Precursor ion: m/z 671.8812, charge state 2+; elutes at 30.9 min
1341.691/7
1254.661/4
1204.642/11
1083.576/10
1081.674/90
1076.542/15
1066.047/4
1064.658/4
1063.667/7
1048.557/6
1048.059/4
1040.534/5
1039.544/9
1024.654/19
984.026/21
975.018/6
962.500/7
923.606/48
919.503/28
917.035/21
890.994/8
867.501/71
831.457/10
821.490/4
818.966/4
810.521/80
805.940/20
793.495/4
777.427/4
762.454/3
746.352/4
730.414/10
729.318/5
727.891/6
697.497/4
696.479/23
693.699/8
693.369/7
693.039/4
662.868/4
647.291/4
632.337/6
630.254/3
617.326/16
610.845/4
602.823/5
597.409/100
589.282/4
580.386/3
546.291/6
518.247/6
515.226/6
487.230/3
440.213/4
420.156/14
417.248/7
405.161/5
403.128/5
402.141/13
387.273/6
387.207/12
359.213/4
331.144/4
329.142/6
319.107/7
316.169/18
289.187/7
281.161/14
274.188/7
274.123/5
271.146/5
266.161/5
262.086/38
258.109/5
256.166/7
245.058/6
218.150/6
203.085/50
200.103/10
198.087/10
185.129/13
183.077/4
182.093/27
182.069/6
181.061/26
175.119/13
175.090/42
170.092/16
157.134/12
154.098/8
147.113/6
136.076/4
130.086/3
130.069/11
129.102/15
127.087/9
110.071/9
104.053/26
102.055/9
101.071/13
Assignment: NM(+15.99)GTINVPIIVR
How sure: 99%
Alternatives: none found
Mods: oxidation on M2; Formula: C58H103N17O17S; Theoretical neutral mass: 1341.7439 Da; Mass error: +3.0 ppm; Explained intensity: 41%; Bond coverage: 9 of 11; Source protein: Succinate--CoA ligase [ADP-forming] subunit beta (sucC, F0RFX9); Location: 347-358; Organism: Cellulophaga lytica; Precursor neutral mass: 1341.748 Da; Order not fixed by the main ion series: N1-M2, P8-I9
Assigned peaks:
597.409: y5
1081.674: y10
810.521: y7
923.606: y8
262.086: b2
104.053: imm(M)
696.479: y6
1024.654: y9
420.156: b4
402.141: b4-H2O
175.119: y1
198.087: b2-CH4SO
1063.667: y10-H2O
274.188: y2
319.107: b3
515.226: b5-H2O
387.273: y3
245.058: b2-NH3
403.128: b4-NH3
729.318: b7-NH3
746.352: b7
1064.658: y10-NH3
793.495: y7-NH3
580.386: y5-NH3
630.254: b6-NH3
Probably co-isolated: MAIAMAQEGGIGVLHKNMTIAEQAAK [z=4] - y1 147.113, b2 203.085, y2 218.150, y3 289.187, b3 316.169, b4 387.207, y4 417.248, b5 518.247, y5 546.291, b6 589.282, y6 617.326, y7 730.414, y8 831.457, y9 962.500, y10 1076.542, y11 1204.642, y12 1341.691

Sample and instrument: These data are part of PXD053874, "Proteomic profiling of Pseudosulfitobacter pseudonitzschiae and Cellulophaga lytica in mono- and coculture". The study's record names Cellulophaga lytica and Pseudosulfitobacter pseudonitzschiae. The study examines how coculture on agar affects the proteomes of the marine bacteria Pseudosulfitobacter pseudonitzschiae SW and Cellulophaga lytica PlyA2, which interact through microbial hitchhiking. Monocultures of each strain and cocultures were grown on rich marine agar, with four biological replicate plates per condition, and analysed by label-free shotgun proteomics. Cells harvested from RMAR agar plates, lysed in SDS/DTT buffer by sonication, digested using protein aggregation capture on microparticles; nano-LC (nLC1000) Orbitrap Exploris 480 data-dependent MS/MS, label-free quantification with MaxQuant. Experimental condition: material: cells from agar colonies; medium: RMAR agar (1.2% agar). The protease here was trypsin. The instrument in this experiment was Orbitrap Exploris 480; ions were fragmented by HCD.